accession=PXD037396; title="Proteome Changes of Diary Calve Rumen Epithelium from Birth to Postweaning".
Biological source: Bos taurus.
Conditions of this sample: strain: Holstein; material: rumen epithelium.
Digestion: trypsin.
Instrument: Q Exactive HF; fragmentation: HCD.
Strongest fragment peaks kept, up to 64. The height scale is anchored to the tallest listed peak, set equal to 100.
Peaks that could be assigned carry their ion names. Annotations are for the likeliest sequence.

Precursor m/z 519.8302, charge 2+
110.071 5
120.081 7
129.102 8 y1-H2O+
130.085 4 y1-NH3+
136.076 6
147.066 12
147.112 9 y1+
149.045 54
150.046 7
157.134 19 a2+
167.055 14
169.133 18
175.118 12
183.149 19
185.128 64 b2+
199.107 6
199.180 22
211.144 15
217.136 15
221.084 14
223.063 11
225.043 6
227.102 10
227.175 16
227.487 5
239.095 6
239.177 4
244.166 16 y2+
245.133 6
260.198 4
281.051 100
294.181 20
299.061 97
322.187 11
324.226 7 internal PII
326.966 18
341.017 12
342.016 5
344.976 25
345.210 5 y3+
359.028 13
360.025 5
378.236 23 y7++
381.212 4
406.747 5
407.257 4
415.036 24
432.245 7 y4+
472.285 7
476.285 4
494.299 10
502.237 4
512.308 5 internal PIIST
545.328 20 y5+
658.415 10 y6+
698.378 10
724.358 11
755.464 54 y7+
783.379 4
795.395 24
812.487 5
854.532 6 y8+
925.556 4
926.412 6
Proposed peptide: LAVPIISTPK
Conf.: 0.99
Other candidates: none close
Modified residues: none; Formula: C49H87N11O13; Precursor error: -2.5 ppm; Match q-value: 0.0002; Source protein: tryptase (PRSS27, F1N7F5); Organism: Bos taurus